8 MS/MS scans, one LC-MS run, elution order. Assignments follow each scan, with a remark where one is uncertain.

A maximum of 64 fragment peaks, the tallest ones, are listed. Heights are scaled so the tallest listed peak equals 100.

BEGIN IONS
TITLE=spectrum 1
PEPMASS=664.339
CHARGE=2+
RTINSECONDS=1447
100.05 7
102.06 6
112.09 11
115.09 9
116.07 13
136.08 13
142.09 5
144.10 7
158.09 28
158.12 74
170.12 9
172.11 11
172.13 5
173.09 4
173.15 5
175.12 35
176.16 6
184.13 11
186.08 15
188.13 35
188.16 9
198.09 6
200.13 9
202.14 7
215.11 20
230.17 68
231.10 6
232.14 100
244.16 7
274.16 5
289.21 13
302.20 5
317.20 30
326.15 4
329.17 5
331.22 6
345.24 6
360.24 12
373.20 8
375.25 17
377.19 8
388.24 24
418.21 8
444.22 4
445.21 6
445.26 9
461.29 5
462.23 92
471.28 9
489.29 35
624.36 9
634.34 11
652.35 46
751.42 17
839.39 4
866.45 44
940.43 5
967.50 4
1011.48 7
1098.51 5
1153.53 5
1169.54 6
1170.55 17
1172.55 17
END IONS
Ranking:
1) (tmt)-SATYVN(deam)TEGR (99%)
Explained intensity: 64%; Bonds covered: 9 of 9; Residues whose order the peaks leave open: none
Labelled peaks:
| m/z | ion |
|---|---|
| 232.14 | y2 |
| 462.23 | y4 |
| 230.17 | cleaved tag |
| 652.35 | b4 |
| 866.45 | b6 |
| 175.12 | y1 |
| 489.29 | b3 |
| 317.20 | b1 |
| 158.09 | y1-NH3 |
| 388.24 | b2 |
| 215.11 | y2-NH3 |
| 751.42 | b5 |
| 289.21 | a1 |
| 136.08 | immonium Y |
| 360.24 | a2 |
| 634.34 | b4-H2O |
| 112.09 | immonium R-NH3 |
| 624.36 | a4 |
| 471.28 | b3-H2O |
| 1011.48 | y9 |
| 231.10 | internal-TE |
| 102.06 | immonium E |
| 445.21 | y4-NH3 |
| 940.43 | y8 |
| 461.29 | a3 |
| 173.09 | internal-AT |
| 967.50 | b7 |
| 839.39 | y7 |
| 444.22 | y4-H2O |

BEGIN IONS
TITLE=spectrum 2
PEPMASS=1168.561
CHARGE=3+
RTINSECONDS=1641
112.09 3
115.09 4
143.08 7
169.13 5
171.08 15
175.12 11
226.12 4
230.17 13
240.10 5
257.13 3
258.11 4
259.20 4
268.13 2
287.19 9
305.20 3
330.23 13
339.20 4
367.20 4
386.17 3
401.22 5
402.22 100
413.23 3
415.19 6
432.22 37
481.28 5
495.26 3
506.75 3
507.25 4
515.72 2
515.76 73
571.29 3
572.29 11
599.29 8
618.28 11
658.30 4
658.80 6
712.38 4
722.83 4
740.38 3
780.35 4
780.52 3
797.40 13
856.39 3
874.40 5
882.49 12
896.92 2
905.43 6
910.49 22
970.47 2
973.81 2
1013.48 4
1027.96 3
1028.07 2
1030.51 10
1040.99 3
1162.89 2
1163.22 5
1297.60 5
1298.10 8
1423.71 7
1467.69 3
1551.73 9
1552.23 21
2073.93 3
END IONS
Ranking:
1) (tmt)-GDP(ox)GPAGLP(ox)GSQGAP(ox)GTP(ox)GPVGAP(ox)GDAGQRGEP(ox)GSR (35%)
2) something else (65%)
Labelled peaks:
| m/z | ion |
|---|---|
| 402.22 | b2 |
| 515.76 | y10 2+ |
| 432.22 | y4 |
| 910.49 | b8 |
| 1552.23 | y34 2+ 13C |
| 171.08 | internal-P(ox)G |
| 797.40 | b7 |
| 230.17 | cleaved tag |
| 882.49 | a8 |
| 175.12 | y1 |
| 618.28 | y6 |
| 572.29 | b4 |
| 1030.51 | y10 |
| 287.19 | b1 |
| 1551.73 | y34 2+ |
| 1298.10 | y28 2+ 13C |
| 143.08 | internal-P(ox)G-CO |
| 1423.71 | b14 |
| 415.19 | y4-NH3 |
| 658.80 | y13 2+ 13C |
| 905.43 | y19 2+ |
| 240.10 | internal-P(ox)GS-H2O |
| 1297.60 | y28 2+ |
| 1163.22 | p-NH3 3+ 13C |
| 339.20 | internal-PAGL |
| 367.20 | internal-P(ox)GPV |
| 1013.48 | y10-NH3 |
| 712.38 | a6 |
| 507.25 | y10-NH3 2+ |
| 658.30 | y13 2+ |
| 258.11 | internal-P(ox)GS |
| 226.12 | internal-GPA |
| 259.20 | a1 |
| 495.26 | internal-P(ox)GPVGA |
| 386.17 | internal-P(ox)GSQ |
| 740.38 | b6 |
| 1040.99 | y22 2+ |
| 112.09 | immonium R-NH3 |
| 506.75 | y10-H2O 2+ |
| 413.23 | internal-AGQR |
| 257.13 | internal-QGA |
| 1162.89 | p-NH3 3+ |
| 268.13 | internal-P(ox)GP |
| 896.92 | y19-NH3 2+ |

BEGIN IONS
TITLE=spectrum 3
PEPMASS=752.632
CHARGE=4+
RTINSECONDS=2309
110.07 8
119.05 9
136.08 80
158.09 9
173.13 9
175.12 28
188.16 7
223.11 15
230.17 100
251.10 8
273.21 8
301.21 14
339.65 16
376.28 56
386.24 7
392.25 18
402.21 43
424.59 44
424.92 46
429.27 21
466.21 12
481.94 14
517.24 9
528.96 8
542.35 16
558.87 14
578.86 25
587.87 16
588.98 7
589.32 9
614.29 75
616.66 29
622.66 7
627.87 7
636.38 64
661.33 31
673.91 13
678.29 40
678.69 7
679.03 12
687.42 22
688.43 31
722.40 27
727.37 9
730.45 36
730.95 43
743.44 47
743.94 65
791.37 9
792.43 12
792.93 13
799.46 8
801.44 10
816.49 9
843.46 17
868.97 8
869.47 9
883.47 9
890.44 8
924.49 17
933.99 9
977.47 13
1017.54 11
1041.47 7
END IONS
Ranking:
1) (tmt)-K(tmt)ANIRDN(deam)GDGTYTVSYLPDM(ox)SGR picked at isotope +2 (50%)
2) something else (50%)
Labelled peaks:
| m/z | ion |
|---|---|
| 230.17 | cleaved tag |
| 136.08 | immonium Y |
| 614.29 | y6-CH4SO |
| 636.38 | b7 2+ |
| 424.92 | b7 3+ 13C |
| 424.59 | b7 3+ |
| 402.21 | y4-CH4SO |
| 678.29 | y6 |
| 175.12 | y1 |
| 722.40 | b9 2+ |
| 578.86 | b6 2+ |
| 924.49 | b13-H2O 2+ |
| 339.65 | y6 2+ |
| 481.94 | b9 3+ |
| 792.93 | b11-H2O 2+ 13C |
| 977.47 | y9-CH4SO |
| 466.21 | y4 |
| 792.43 | b11-H2O 2+ |
| 1017.54 | b15-H2O 2+ |
| 801.44 | b11 2+ |
| 589.32 | b12 3+ 13C |
| 727.37 | y7-CH4SO |
| 158.09 | y1-NH3 |
| 791.37 | y7 |
| 517.24 | y5-CH4SO |
| 890.44 | y8-CH4SO |
| 627.87 | b7-NH3 2+ |
| 386.24 | b6 3+ |
| 588.98 | b12 3+ |
| 622.66 | b13 3+ |
| 1041.47 | y9 |

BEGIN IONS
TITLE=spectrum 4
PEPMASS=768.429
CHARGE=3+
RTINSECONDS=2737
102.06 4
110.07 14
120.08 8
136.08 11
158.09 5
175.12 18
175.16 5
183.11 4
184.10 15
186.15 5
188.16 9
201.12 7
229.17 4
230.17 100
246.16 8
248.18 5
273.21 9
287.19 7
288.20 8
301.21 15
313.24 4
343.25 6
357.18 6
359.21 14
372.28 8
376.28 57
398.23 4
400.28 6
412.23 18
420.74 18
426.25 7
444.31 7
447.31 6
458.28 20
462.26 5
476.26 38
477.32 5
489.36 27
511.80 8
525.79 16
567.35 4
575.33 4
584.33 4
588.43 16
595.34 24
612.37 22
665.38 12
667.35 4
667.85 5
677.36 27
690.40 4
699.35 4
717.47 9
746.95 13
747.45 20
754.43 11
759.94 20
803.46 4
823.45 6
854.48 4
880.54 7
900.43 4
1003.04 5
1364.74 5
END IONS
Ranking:
1) (tmt)-EVHK(succ)QVVDSAYEVIK(tmt) picked at isotope +1 (90%)
Explained intensity: 51%; Bonds covered: 12 of 14; Residues whose order the peaks leave open: D8-A10
Labelled peaks:
| m/z | ion |
|---|---|
| 230.17 | cleaved tag |
| 376.28 | y1 |
| 476.26 | b5 2+ |
| 489.36 | y2 |
| 595.34 | b3 |
| 458.28 | b2 |
| 412.23 | b4 2+ |
| 525.79 | b6 2+ |
| 588.43 | y3 |
| 359.21 | b1 |
| 110.07 | immonium H |
| 136.08 | immonium Y |
| 717.47 | y4 |
| 880.54 | y5 |
| 823.45 | b4 |
| 667.85 | b9-H2O 2+ 13C |
| 575.33 | b7 2+ |
| 567.35 | a3 |
| 667.35 | b9-H2O 2+ |
| 102.06 | immonium E |

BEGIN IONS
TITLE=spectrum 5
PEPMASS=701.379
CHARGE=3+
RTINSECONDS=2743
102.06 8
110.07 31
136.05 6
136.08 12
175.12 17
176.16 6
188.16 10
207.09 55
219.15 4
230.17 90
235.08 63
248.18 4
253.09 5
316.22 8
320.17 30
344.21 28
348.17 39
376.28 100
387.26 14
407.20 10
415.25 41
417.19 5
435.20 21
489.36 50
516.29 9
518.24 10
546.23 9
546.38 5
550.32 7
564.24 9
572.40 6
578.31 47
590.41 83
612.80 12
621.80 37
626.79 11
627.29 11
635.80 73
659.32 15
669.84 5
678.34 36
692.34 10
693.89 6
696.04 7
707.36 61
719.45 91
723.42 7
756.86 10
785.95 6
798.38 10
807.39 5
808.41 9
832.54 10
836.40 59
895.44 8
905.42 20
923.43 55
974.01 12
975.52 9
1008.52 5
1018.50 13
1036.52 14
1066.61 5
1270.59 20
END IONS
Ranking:
1) (tmt)-NAYEESLD(-h2o)HLETLK(tmt) (85%)
2) something else (15%)
Explained intensity: 81%; Bonds covered: 12 of 13; Residues whose order the peaks leave open: D8-H9
Labelled peaks:
| m/z | ion |
|---|---|
| 376.28 | y1 |
| 719.45 | y4 |
| 230.17 | cleaved tag |
| 590.41 | y3 |
| 635.80 | b9 2+ |
| 235.08 | internal-D(-h2o)H |
| 707.36 | b4 |
| 836.40 | b5 |
| 923.43 | b6 |
| 207.09 | internal-D(-h2o)H-CO |
| 489.36 | y2 |
| 578.31 | b3 |
| 415.25 | b2 |
| 348.17 | internal-LD(-h2o)H |
| 110.07 | immonium H |
| 344.21 | b1 |
| 435.20 | internal-SLD(-h2o)H |
| 1270.59 | b9 |
| 905.42 | b6-H2O |
| 1036.52 | b7 |
| 387.26 | a2 |
| 1018.50 | b7-H2O |
| 136.08 | immonium Y |
| 627.29 | b9-NH3 2+ |
| 626.79 | b9-H2O 2+ |
| 798.38 | b12-H2O 2+ |
| 692.34 | b10 2+ |
| 832.54 | y5 |
| 756.86 | b11 2+ |
| 808.41 | a5 |
| 316.22 | a1 |
| 895.44 | a6 |
| 102.06 | immonium E |
| 550.32 | a3 |
| 572.40 | y3-H2O |
| 1066.61 | y7 |
| 1008.52 | a7 |
| 807.39 | b12 2+ |

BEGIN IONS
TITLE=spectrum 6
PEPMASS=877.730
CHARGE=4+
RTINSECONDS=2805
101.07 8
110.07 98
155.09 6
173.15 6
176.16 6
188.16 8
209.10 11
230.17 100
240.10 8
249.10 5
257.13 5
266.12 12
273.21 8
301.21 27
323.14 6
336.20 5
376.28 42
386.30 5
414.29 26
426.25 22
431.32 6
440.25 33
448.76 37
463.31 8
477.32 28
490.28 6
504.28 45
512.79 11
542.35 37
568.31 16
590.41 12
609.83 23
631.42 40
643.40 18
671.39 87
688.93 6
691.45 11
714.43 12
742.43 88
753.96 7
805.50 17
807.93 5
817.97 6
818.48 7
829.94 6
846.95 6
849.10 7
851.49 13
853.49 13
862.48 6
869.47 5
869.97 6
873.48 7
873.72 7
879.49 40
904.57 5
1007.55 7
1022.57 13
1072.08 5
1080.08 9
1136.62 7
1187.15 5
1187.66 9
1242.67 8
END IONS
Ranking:
1) (tmt)-ALQEAHQQTLDD(-h2o)LQAEEDK(tmt)VNTLTK(tmt) (70%)
2) (tmt)-ALQEAHQQTLD(-h2o)DLQAEEDK(tmt)VNTLTK(tmt) (10%)
3) something else (20%)
Localization is not certain.
Labelled peaks, assuming the first:
| m/z | ion |
|---|---|
| 230.17 | cleaved tag |
| 110.07 | immonium H |
| 742.43 | b5 |
| 671.39 | b4 |
| 504.28 | b7 2+ |
| 376.28 | y1 |
| 879.49 | b6 |
| 631.42 | y7 2+ |
| 542.35 | b3 |
| 440.25 | b6 2+ |
| 477.32 | y2 |
| 301.21 | b1 |
| 414.29 | b2 |
| 609.83 | b9-H2O 2+ |
| 643.40 | a4 |
| 805.50 | y5 |
| 568.31 | b8 2+ |
| 853.49 | y11 2+ |
| 851.49 | a6 |
| 1022.57 | y14 2+ |
| 266.12 | internal-HQ |
| 714.43 | a5 |
| 590.41 | y3 |
| 209.10 | internal-AH |
| 691.45 | y4 |
| 1080.08 | y15 2+ |
| 1187.66 | y17 2+ 13C |
| 1242.67 | y18-NH3 2+ |
| 273.21 | a1 |
| 101.07 | immonium Q |
| 873.72 | p-NH3 4+ 13C |
| 873.48 | p-NH3 4+ |
| 818.48 | y10 2+ 13C |
| 1007.55 | b7 |
| 1136.62 | y16 2+ |
| 688.93 | y8 2+ |
| 817.97 | y10 2+ |
| 904.57 | y6 |
| 386.30 | a2 |
| 257.13 | internal-QQ |
| 1187.15 | y17 2+ |

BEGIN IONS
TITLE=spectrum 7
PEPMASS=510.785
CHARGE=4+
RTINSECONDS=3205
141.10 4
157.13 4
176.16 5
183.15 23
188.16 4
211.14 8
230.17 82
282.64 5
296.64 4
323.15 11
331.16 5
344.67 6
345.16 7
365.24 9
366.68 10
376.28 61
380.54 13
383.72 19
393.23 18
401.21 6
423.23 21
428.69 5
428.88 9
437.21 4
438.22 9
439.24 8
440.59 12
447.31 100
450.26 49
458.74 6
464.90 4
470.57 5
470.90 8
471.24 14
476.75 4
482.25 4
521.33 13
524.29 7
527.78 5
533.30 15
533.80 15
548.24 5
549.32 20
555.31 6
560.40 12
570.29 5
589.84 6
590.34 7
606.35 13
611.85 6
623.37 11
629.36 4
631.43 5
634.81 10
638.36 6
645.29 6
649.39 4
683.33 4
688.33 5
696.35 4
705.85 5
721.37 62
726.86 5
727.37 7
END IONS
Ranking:
1) (tmt)-YGVGDPILTEPAIAK(tmt) + a calcium ion in place of two protons (+37.947 Da) (site open) (90%)
Labelled peaks:
| m/z | ion |
|---|---|
| 447.31 | y2 |
| 230.17 | cleaved tag |
| 721.37 | b5 |
| 376.28 | y1 |
| 450.26 | b2 |
| 183.15 | internal-PI-CO |
| 549.32 | b3 |
| 393.23 | b1 |
| 606.35 | b4 |
| 521.33 | a3 |
| 560.40 | y3 |
| 365.24 | a1 |
| 439.24 | y6-H2O 2+ |
| 211.14 | internal-PI |
| 611.85 | y9 2+ |
| 555.31 | y8 2+ |
| 631.43 | y4 |

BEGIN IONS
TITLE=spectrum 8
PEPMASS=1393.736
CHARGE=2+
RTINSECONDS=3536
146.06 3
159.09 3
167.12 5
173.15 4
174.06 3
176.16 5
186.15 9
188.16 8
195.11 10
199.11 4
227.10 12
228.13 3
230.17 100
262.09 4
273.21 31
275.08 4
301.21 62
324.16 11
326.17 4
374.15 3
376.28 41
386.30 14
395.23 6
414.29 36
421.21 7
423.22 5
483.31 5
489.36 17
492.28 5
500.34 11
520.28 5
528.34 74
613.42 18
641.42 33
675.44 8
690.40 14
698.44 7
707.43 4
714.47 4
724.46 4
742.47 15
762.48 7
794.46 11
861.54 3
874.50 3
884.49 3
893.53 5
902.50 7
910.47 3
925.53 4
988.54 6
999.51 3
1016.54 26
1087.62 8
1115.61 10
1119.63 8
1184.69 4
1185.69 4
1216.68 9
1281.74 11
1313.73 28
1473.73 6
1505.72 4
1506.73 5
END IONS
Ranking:
1) (tmt)-ALNLTC(cam)NVWGDPPPEVSW(diox)LK(tmt) (90%)
Explained intensity: 86%; Bonds covered: 16 of 19; Residues whose order the peaks leave open: W9-D11, P14-E15
Labelled peaks:
| m/z | ion |
|---|---|
| 230.17 | cleaved tag |
| 528.34 | b3 |
| 301.21 | b1 |
| 376.28 | y1 |
| 414.29 | b2 |
| 641.42 | b4 |
| 273.21 | a1 |
| 1313.73 | y9 |
| 1016.54 | b7 |
| 613.42 | a4 |
| 489.36 | y2 |
| 742.47 | b5 |
| 386.30 | a2 |
| 690.40 | y3-NH3 |
| 227.10 | internal-PE |
| 500.34 | a3 |
| 794.46 | y4 |
| 324.16 | internal-PPE |
| 195.11 | internal-PP |
| 1115.61 | b8 |
| 1216.68 | y8 |
| 1119.63 | y7 |
| 421.21 | internal-PPPE |
| 902.50 | b6 |
| 1473.73 | b11 |
| 988.54 | a7 |
| 893.53 | y5 |
| 167.12 | internal-PP-CO |
| 423.22 | internal-PPEV |
| 520.28 | internal-PPPEV |
| 199.11 | internal-PE-CO |
| 724.46 | b5-H2O |
| 275.08 | internal-C(cam)N |
| 707.43 | y3 |
| 714.47 | a5 |
| 326.17 | internal-PEV |
| 262.09 | internal-TC(cam) |
| 874.50 | a6 |
| 228.13 | internal-LN |
| 999.51 | b7-NH3 |
| 884.49 | b6-H2O |
| 159.09 | immonium W |
| 374.15 | internal-C(cam)NV |

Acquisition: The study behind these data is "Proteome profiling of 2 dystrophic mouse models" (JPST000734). The biological material was derived from Mus musculus. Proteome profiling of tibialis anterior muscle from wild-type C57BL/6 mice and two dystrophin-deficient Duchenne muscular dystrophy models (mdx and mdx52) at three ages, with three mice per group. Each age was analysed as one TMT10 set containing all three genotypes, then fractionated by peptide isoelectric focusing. Experimental condition: strain: C57BL/6 background; material: tibialis anterior muscle; health: mixed: healthy and Duchenne muscular dystrophy models; time: 16 weeks of age; multiplexed genotypes: wild type, mdx, mdx52 (3 mice each); fraction: IEF fraction 40. Enzymatic digestion was performed using trypsin. Instrument = Q Exactive; fragmentation = HCD.